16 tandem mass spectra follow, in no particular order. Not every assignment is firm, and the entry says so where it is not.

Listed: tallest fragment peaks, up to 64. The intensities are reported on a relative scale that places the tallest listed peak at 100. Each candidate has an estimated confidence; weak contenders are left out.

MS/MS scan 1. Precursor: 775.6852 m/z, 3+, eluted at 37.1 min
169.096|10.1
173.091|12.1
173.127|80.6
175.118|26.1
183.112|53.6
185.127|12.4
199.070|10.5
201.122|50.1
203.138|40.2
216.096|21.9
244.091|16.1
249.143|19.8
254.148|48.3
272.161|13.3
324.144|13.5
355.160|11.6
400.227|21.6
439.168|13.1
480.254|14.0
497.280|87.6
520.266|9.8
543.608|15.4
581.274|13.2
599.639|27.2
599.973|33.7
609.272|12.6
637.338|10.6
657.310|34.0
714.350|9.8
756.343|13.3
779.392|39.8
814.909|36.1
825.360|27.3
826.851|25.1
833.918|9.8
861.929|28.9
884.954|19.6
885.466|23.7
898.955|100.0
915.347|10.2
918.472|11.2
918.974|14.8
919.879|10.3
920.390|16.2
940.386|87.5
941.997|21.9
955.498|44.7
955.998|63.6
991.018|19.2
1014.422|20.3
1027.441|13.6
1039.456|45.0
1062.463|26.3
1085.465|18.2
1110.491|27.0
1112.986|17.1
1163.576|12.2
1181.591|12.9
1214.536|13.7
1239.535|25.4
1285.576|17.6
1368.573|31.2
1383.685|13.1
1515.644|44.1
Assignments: none
Possible identities: no reliable match
Measured neutral mass: 2324.034 Da

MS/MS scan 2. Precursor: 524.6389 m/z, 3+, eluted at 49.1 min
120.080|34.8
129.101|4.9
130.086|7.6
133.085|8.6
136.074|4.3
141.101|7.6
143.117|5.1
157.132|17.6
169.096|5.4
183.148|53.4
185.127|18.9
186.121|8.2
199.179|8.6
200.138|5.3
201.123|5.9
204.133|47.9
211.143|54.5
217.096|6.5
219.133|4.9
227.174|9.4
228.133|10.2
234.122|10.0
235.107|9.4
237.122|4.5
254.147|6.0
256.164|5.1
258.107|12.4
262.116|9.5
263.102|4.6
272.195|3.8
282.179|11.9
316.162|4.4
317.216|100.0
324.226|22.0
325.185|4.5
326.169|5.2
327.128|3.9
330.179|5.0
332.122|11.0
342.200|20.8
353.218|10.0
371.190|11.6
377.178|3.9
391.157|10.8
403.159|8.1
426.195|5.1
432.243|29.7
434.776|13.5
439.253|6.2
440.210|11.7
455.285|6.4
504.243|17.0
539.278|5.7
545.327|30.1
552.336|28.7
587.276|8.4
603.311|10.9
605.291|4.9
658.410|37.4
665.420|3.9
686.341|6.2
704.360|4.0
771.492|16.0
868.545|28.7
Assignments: none
Possible identities: unknown
Measured neutral mass: 1570.895 Da

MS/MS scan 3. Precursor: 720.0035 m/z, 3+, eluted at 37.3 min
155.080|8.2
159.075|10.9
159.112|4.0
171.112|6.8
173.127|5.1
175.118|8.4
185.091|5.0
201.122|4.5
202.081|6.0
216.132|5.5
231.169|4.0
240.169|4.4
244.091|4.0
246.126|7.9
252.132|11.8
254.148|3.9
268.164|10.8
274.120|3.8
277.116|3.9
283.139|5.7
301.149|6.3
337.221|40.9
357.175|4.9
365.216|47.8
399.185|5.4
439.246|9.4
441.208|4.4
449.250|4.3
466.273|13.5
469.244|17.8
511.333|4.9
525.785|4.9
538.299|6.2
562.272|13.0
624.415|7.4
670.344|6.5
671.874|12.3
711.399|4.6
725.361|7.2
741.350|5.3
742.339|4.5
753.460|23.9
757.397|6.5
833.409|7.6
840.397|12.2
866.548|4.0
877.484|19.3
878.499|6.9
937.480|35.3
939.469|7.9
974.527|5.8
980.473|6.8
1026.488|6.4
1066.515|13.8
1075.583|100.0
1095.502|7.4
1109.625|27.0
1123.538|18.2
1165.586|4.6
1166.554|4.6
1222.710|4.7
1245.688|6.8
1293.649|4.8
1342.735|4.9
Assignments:
725.361: y(5)
1026.488: y(8) +SVD
1123.538: y(9) +P
562.272: y(9)^2
202.081: b(2) +NS
301.149: b(3) +V
283.139: b(3)-H2O
441.208: b(5)-H2O
741.350: b(9)-H2O
742.339: b(9)-NH3
Possible identities:
* NSVTGGTAAFEPSVDYC[+57.0215]VVK[+57.0215], doubtful
* NSVTGGTAAFEPSVD[+57.0215]YC[+57.0215]VVK, doubtful
The fragments leave the site open.
Measured neutral mass: 2156.989 Da

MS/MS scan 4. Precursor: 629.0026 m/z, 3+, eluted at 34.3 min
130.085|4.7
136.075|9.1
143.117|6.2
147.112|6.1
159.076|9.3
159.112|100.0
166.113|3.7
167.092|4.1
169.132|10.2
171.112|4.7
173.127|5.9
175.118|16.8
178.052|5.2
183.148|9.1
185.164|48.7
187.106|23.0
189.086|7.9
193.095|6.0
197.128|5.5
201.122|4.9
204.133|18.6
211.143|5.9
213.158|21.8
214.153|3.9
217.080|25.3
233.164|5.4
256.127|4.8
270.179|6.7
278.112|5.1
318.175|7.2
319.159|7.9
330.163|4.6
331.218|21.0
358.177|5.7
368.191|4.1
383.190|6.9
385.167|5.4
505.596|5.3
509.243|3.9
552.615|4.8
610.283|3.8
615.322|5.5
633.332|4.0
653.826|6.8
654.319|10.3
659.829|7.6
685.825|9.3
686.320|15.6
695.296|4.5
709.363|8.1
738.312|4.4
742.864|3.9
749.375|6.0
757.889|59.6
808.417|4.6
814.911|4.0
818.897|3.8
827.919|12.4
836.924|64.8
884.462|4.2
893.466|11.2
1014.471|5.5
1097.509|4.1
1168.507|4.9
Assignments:
175.118: y(1) +R
331.218: y(2) +R
166.113: y(2)^2
659.829: y(10)^2
709.363: y(11)^2 +V
757.889: y(12)^2 +P
808.417: y(13)^2 +T
836.924: y(14)^2 +G
893.466: y(15)^2 +L
213.158: b(2) +VL
270.179: b(3) +G
749.375: y(12)-NH3^2
827.919: y(14)-H2O^2
884.462: y(15)-H2O^2
185.164: a(2)
143.117: internal LG-CO
159.076: internal GT
169.132: internal PV-CO
171.112: internal LG
197.128: internal PV
256.127: internal GTP
383.190: internal PVE[+57.0215]
Possible identities:
* VLGTPVE[+57.0215]TIELTEDRR, doubtful
* VLGTPVETIE[+57.0215]LTEDRR, doubtful
* VLGTPVETIELTE[+57.0215]DRR, doubtful
* VLGTPVETIELTED[+57.0215]RR, doubtful
The fragments leave the site open.
Measured neutral mass: 1883.986 Da

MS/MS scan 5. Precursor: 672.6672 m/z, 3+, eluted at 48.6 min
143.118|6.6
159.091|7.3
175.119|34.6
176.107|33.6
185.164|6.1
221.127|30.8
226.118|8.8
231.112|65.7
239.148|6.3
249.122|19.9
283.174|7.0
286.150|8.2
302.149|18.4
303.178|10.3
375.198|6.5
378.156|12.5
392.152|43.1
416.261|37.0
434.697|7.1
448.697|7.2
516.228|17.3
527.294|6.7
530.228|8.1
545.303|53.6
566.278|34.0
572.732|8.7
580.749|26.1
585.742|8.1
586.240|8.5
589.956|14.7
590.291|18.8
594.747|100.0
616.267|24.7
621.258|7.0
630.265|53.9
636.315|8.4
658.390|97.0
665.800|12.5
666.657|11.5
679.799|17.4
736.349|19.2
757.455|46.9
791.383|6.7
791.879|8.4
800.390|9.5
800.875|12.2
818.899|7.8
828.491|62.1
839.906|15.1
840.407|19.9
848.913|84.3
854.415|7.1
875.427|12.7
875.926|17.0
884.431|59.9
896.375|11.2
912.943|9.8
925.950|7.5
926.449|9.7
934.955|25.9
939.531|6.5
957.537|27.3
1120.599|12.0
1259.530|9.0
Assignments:
175.119: y(1) +R
303.178: y(2) +Q
416.261: y(3) +I
545.303: y(4) +E
658.390: y(5) +L
757.455: y(6) +V
828.491: y(7) +A
957.537: y(8) +E
1120.599: y(9) +Y
800.390: y(13)^2
848.913: y(14)^2 +P
566.278: y(14)^3
884.431: y(15)^2 +A
589.956: y(15)^3
934.955: y(16)^2 +T
249.122: b(2) +FT
896.375: b(8)
1259.530: b(11) +YEA
286.150: y(2)-NH3
527.294: y(4)-H2O
939.531: y(8)-H2O
791.383: y(13)-H2O^2
791.879: y(13)-NH3^2
839.906: y(14)-H2O^2
840.407: y(14)-NH3^2
875.427: y(15)-H2O^2
875.926: y(15)-NH3^2
925.950: y(16)-H2O^2
926.449: y(16)-NH3^2
231.112: b(2)-H2O
302.149: b(3)-H2O
221.127: a(2)
666.657: precursor-H2O^3
226.118: internal PQ
590.291: y(15)^3 13C
Possible identities:
* FTAPQAELYEAVLEIQR with a calcium ion in place of two protons (+37.947 Da) (unlocalised), fairly confident
Protein match: Xaa-Pro aminopeptidase 3 (XPNPEP3, Q9NQH7) | Measured neutral mass: 2014.980 Da

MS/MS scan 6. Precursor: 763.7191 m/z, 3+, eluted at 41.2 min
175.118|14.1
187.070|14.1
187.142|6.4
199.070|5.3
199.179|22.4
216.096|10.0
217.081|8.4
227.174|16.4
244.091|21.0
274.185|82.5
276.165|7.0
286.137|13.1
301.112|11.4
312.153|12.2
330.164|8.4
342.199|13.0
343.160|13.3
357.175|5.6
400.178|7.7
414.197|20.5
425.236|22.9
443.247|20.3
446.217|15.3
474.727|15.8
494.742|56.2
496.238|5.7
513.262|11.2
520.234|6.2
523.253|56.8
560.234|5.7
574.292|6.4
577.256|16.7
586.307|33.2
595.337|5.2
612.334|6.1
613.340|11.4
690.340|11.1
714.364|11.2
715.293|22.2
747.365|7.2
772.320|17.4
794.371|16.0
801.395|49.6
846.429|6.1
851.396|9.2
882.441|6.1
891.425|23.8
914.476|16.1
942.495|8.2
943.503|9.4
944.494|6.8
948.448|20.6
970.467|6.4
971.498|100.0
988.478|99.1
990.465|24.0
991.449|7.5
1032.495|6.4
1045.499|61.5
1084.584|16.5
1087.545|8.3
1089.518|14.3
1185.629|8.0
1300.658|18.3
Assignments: none
Possible identities: no confident match
Measured neutral mass: 2288.135 Da

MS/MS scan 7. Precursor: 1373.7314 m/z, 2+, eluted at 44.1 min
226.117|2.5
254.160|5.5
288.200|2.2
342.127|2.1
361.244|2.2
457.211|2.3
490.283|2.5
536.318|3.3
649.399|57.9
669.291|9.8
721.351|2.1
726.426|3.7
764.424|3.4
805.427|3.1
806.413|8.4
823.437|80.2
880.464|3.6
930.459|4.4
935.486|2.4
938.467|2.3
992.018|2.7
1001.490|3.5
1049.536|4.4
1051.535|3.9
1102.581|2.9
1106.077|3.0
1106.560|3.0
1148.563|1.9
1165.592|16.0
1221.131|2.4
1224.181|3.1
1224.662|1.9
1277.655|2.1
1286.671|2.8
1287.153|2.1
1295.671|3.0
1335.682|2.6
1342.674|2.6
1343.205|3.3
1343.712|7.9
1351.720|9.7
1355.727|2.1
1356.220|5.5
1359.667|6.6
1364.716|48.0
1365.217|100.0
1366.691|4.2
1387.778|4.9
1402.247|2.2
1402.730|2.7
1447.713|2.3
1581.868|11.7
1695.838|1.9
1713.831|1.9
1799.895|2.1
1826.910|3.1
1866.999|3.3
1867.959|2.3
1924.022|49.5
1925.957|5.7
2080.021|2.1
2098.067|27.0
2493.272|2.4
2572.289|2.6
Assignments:
288.200: y(2) +IR
536.318: y(4) +FT
649.399: y(5) +I
764.424: y(6) +D
1387.778: y(12)
1581.868: y(13) +H[+57.0215]
1866.999: y(16) +VGE
1924.022: y(17) +G
2493.272: y(23)
1295.671: y(24)^2 +P
254.160: b(2) +RP
823.437: b(8)
880.464: b(9) +G
1165.592: b(12) +VGE
1359.667: b(13) +H[+57.0215]
935.486: b(18)^2
992.018: b(19)^2 +L
2098.067: b(20) +D
1049.536: b(20)^2
1106.077: b(21)^2 +I
1286.671: b(24)^2 +FTI
1287.153: y(24)-NH3^2
805.427: b(8)-H2O
806.413: b(8)-NH3
1148.563: b(12)-NH3
2080.021: b(20)-H2O
1221.131: b(23)-H2O^2
1277.655: b(24)-H2O^2
1364.716: precursor-H2O^2
1365.217: precursor-NH3^2
Possible identities:
* RPVINAGDGVGEH[+57.0215]PTQALLDIFTIR, fairly confident
Precursor mass error: -2.9 ppm | Protein match: Multifunctional protein CAD (CAD, P27708) | Measured neutral mass: 2745.448 Da

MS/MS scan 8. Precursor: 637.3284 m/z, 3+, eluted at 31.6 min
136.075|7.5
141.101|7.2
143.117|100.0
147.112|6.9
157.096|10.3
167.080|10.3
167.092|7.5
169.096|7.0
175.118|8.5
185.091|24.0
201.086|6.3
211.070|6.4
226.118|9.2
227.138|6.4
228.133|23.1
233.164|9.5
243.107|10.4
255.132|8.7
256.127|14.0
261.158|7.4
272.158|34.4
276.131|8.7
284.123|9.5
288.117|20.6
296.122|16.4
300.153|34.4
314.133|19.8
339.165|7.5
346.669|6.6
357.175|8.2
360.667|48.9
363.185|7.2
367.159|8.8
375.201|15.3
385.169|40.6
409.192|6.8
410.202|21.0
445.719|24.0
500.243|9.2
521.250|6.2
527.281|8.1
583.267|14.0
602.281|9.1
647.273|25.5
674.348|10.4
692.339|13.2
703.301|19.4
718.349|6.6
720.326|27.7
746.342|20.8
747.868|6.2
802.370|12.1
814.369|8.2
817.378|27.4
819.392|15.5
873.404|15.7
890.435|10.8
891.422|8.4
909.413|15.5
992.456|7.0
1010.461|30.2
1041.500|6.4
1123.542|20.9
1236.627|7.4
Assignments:
147.112: y(1) +K
363.185: y(3) +SE
500.243: y(4) +H
909.413: y(8)
1010.461: y(9) +T
1123.542: y(10) +I
1236.627: y(11) +I
300.153: b(2) +[+57.0215]-LE
527.281: b(4) +VQ
674.348: b(5) +F
992.456: y(9)-H2O
747.868: y(13)-NH3^2
143.117: a(1)
272.158: a(2)
339.165: internal EVQ-H2O
357.175: internal EVQ
375.201: internal VQF
Possible identities:
* [+57.0215]-LEVQFIITGTNHHSEK, tentative
* LE[+57.0215]VQFIITGTNHHSEK, doubtful
The fragments leave the site open.
Measured neutral mass: 1908.963 Da

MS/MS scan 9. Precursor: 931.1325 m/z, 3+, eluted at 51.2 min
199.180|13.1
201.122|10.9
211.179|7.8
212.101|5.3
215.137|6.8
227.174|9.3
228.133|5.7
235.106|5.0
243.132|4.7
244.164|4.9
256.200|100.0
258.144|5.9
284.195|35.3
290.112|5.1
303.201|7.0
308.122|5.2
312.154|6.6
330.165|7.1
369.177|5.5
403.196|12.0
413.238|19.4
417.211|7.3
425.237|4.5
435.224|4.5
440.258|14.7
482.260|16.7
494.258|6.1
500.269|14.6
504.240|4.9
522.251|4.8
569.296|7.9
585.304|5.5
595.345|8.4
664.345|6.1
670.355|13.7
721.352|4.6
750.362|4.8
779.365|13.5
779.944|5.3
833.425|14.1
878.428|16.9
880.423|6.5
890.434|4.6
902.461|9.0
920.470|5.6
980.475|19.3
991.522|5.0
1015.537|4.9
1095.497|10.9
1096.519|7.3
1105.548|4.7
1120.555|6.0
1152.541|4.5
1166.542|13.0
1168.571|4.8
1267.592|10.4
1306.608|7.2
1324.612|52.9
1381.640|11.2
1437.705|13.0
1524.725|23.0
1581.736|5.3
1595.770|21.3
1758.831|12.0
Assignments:
303.201: y(3) +GVK
440.258: y(4) +H
569.296: y(5) +E
670.355: y(6) +T
417.211: y(7)^2 +Y
980.475: y(8) +F
1095.497: y(9) +D
1166.542: y(10) +A
1267.592: y(11) +T
1324.612: y(12) +G
1437.705: y(13) +L
1524.725: y(14) +S
1595.770: y(15) +A
1758.831: y(16) +Y
284.195: b(2) +[+57.0215]-LL
413.238: b(3) +E
500.269: b(4) +S
833.425: b(7) +LGY
920.470: b(8) +S
1306.608: y(12)-H2O
482.260: b(4)-H2O
595.345: b(5)-H2O
902.461: b(8)-H2O
1015.537: b(9)-H2O
256.200: a(2)
201.122: internal SL
215.137: internal LE-CO
235.106: internal YA
243.132: internal LE
258.144: internal SLG
290.112: internal GYS-H2O
308.122: internal GYS
312.154: internal LES-H2O
330.165: internal LES
435.224: internal SLYA
Possible identities:
* [+57.0215]-LLESLGYSLYASLGTADFYTEHGVK, leaning
Measured neutral mass: 2790.376 Da

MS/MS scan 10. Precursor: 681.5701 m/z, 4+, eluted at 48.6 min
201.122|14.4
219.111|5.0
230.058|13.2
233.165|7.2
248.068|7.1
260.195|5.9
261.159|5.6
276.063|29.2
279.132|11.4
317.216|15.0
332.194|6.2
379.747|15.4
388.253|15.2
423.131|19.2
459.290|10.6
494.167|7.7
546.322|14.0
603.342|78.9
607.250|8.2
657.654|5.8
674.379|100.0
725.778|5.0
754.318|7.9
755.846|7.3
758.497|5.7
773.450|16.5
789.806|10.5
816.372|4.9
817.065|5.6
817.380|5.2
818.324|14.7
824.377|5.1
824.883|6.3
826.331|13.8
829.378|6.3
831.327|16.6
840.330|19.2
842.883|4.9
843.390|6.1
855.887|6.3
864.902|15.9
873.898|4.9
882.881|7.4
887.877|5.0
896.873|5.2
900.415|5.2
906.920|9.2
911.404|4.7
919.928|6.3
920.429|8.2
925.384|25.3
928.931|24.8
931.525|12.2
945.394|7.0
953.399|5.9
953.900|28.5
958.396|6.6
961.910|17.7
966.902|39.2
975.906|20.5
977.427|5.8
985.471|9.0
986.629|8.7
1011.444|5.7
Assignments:
260.195: y(2) +LK
317.216: y(3) +G
388.253: y(4) +A
459.290: y(5) +A
546.322: y(6) +S
603.342: y(7) +G
674.379: y(8) +A
773.450: y(9) +V
864.902: y(19)^2
900.415: y(20)^2 +A
928.931: y(21)^2 +G
985.471: y(22)^2 +L
276.063: b(2) +C[+57.0215]D
423.131: b(3) +F
494.167: b(4) +A
607.250: b(5) +L
754.318: b(6) +F
919.928: y(21)-H2O^2
248.068: a(2)
201.122: internal TV
219.111: internal FA
233.165: internal LF-CO
261.159: internal LF
332.194: internal FAL
920.429: y(21)-H2O^2 13C
Possible identities:
* C[+57.0215]DFALFLGASSENAGTLGTVAGSAAGLK with a calcium ion in place of two protons (+37.947 Da); the site is not settled, fairly confident
Protein match: Multifunctional protein CAD (CAD, P27708) | Measured neutral mass: 2722.251 Da

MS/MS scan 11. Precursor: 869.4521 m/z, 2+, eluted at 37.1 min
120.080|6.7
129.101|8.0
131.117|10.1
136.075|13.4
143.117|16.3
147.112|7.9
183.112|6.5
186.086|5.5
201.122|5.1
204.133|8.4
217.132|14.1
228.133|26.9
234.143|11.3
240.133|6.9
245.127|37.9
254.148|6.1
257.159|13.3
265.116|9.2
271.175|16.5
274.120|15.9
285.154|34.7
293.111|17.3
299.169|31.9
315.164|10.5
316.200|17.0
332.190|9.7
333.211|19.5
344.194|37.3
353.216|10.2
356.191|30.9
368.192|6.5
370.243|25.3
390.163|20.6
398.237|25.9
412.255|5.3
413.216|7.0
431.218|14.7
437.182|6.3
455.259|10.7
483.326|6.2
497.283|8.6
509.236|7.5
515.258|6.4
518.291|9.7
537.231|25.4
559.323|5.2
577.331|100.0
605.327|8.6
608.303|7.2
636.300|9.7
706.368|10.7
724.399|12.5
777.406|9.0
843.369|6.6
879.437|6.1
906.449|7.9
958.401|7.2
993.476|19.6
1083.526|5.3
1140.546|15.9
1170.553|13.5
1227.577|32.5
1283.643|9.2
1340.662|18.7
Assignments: none
Possible identities: no peptide assigned
Measured neutral mass: 1736.890 Da

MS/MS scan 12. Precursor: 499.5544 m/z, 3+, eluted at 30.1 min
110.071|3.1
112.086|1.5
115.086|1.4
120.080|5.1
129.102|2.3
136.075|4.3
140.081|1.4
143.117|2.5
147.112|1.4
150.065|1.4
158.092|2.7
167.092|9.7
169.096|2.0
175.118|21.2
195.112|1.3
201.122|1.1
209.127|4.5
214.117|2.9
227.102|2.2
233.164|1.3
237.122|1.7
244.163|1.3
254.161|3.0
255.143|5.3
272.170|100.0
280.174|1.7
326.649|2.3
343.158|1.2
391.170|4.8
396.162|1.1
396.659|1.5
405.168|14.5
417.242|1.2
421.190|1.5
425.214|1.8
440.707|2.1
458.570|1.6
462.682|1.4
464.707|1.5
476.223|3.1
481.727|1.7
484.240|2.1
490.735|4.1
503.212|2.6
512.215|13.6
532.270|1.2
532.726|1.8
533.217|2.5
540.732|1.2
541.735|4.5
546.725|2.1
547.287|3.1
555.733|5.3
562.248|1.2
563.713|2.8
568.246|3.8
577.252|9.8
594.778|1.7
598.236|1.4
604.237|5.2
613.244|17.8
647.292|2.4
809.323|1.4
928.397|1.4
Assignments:
175.118: y(1) +R
272.170: y(2) +P
214.117: b(2) +VN
343.158: b(3) +E
809.323: b(7)
158.092: y(1)-NH3
254.161: y(2)-H2O
255.143: y(2)-NH3
201.122: internal IS
112.086: imm. R-NH3
Possible identities:
* VNEISVEVDSDPR, carrying a calcium ion in place of two protons (+37.947 Da) at an undetermined site, tentative
Measured neutral mass: 1495.641 Da

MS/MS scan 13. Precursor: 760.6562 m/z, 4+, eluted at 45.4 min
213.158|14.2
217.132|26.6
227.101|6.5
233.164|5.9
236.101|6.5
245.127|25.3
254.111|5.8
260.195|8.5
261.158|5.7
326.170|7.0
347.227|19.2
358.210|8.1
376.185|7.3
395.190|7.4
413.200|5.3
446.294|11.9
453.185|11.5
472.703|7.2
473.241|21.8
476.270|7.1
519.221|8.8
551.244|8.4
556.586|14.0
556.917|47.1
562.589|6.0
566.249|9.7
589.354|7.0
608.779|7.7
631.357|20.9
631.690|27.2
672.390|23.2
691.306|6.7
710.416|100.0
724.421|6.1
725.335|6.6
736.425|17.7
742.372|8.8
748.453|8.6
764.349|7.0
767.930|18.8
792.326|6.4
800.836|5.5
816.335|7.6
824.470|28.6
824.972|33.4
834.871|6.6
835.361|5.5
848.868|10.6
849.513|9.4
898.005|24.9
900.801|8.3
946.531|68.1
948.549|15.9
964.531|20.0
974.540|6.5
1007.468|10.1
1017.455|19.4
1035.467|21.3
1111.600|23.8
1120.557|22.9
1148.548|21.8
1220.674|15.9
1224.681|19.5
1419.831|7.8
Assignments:
260.195: y(2) +IK
347.227: y(3) +S
446.294: y(4) +V
672.390: y(6) +PE
1419.831: y(13)
710.416: y(13)^2
767.930: y(14)^2 +D
824.470: y(15)^2 +L
898.005: y(16)^2 +F
946.531: y(17)^2 +P
631.357: y(17)^3
213.158: b(2) +LV
764.349: b(7)
1035.467: b(10) +PSS
1148.548: b(11) +L
1017.455: b(10)-H2O
1007.468: a(10)
1120.557: a(11)
217.132: internal PF-CO
227.101: internal PE
233.164: internal FL-CO
245.127: internal PF
261.158: internal FL
326.170: internal LDP
358.210: internal LPF
376.185: internal FLD
413.200: internal PEVS
473.241: internal PFLD
631.690: y(17)^3 13C
824.972: y(15)^2 13C
Possible identities:
* LVQNGTEPSSLPFLDPNARPLVPEVSIK with a sodium ion in place of a proton (+21.982 Da) (unlocalised), tentative
Measured neutral mass: 3038.596 Da

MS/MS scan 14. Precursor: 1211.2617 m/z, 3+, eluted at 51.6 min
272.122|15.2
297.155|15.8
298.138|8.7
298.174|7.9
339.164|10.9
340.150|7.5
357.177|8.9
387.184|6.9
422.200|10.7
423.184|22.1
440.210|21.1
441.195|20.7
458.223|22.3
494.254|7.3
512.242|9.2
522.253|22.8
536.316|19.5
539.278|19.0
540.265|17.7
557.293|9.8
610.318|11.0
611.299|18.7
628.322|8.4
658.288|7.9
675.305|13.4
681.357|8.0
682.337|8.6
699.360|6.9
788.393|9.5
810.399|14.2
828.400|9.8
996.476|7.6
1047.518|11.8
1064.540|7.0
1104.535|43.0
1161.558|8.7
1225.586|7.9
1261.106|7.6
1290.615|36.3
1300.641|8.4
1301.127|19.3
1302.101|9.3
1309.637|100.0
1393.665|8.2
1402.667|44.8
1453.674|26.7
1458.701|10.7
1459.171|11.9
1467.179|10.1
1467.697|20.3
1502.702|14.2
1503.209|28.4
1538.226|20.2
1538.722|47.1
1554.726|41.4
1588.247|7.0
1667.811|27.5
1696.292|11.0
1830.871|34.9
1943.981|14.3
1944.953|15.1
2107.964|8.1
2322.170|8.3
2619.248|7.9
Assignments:
536.316: y(4)
1047.518: y(8)
1104.535: y(9) +G
1290.615: y(10) +W
1453.674: y(11) +Y
1554.726: y(12) +T
1667.811: y(13) +L
1830.871: y(14) +Y
1161.558: y(18)^2
1225.586: y(19)^2 +Q
1261.106: y(20)^2 +A
1309.637: y(21)^2 +P
1402.667: y(22)^2 +W
1467.179: y(23)^2 +E
1502.702: y(24)^2 +A
1538.226: y(25)^2 +A
357.177: b(3) +QID
458.223: b(4) +T
557.293: b(5) +V
628.322: b(6) +A
699.360: b(7) +A
828.400: b(8) +E
1300.641: y(21)-H2O^2
1301.127: y(21)-NH3^2
339.164: b(3)-H2O
340.150: b(3)-NH3
440.210: b(4)-H2O
441.195: b(4)-NH3
539.278: b(5)-H2O
540.265: b(5)-NH3
610.318: b(6)-H2O
611.299: b(6)-NH3
681.357: b(7)-H2O
682.337: b(7)-NH3
810.399: b(8)-H2O
996.476: b(9)-H2O
1393.665: b(13)-H2O
272.122: internal AAE
297.155: internal PAQ
387.184: internal DTVA
512.242: internal PAQTN
675.305: internal PAQTNY
1503.209: y(24)^2 13C
1538.722: y(25)^2 13C
Possible identities:
* QIDTVAAEWPAQTNYLYLTYWGTTH[+57.0215]DLTFR, tentative
* QIDTVAAEWPAQTNYLYLTYWGTTHD[+57.0215]LTFR, doubtful
The fragments leave the site open.
Measured neutral mass: 3630.763 Da

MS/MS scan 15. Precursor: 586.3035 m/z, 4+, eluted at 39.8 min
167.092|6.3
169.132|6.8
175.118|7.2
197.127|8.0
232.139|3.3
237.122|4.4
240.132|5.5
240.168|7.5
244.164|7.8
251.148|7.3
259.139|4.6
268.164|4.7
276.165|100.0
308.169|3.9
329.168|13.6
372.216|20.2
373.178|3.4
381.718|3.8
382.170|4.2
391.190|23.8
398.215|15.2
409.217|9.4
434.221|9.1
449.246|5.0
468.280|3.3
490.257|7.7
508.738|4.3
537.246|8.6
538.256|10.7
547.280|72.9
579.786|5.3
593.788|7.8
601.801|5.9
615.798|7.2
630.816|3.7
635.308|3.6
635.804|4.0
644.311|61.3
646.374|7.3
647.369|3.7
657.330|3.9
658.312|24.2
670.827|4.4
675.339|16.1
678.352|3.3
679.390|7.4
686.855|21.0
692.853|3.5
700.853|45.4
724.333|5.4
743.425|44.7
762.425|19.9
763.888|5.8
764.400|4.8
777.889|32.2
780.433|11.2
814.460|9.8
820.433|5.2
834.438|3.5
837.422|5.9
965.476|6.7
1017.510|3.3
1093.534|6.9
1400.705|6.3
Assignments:
175.118: y(1) +R
276.165: y(2) +T
391.190: y(3) +D
490.257: y(4) +V
547.280: y(5) +G
675.339: y(6) +Q
409.217: b(3) +TLH[+57.0215]
538.256: b(4) +E
724.333: b(5) +W
837.422: b(6) +L
965.476: b(7) +Q
1093.534: b(8) +Q
615.798: b(9)^2 +H
644.311: b(10)^2 +G
1400.705: b(11) +I
700.853: b(11)^2
777.889: b(13)^2 +PG
834.438: b(14)^2 +L
259.139: y(2)-NH3
373.178: y(3)-H2O
237.122: y(4)-NH3^2
657.330: y(6)-H2O
658.312: y(6)-NH3
329.168: y(6)-H2O^2
197.127: b(2)-H2O
635.308: b(10)-H2O^2
635.804: b(10)-NH3^2
268.164: internal GIP
308.169: internal LH[+57.0215]
Possible identities:
* TLH[+57.0215]EWLQQHGIPGLQGVDTR, tentative
* [+57.0215]-TLHEWLQQHGIPGLQGVDTR, doubtful
The fragments leave the site open.
Measured neutral mass: 2341.185 Da

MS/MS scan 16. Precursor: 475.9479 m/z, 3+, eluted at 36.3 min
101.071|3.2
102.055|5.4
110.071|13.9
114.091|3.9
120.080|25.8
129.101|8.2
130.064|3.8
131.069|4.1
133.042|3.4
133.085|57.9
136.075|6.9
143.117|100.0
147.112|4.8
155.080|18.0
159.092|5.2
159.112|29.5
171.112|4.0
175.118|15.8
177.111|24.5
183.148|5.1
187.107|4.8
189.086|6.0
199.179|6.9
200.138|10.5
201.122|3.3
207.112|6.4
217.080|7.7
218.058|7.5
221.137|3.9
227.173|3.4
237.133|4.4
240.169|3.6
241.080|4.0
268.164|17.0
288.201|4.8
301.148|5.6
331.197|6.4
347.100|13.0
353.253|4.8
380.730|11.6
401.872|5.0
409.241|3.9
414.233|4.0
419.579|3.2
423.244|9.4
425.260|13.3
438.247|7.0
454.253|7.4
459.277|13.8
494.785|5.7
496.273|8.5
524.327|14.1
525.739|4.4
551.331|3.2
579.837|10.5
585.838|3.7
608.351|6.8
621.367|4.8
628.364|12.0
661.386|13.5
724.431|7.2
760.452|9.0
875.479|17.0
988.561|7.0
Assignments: none
Possible identities: no confident match
Measured neutral mass: 1424.822 Da

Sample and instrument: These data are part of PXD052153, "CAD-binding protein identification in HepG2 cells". The sample was obtained from Homo sapiens. The study asks how CAD (trifunctional carbamoyl-phosphate synthase, aspartate transcarbamoylase, dihydroorotase) promotes cancer cell proliferation. FLAG-tagged CAD was affinity-purified from stably expressing HepG2 cells, and co-purifying proteins were identified by tandem mass spectrometry. The sample: strain: HepG2; material: cell lysate; genotype: stable expression of FLAG-tagged CAD; treatment: pull-down with bait FLAG-CAD; extract: anti-FLAG M2 affinity purification, on-bead tryptic digest. Digestion of the proteins employed trypsin. Peptides were fragmented with HCD and the spectra were recorded on Q Exactive.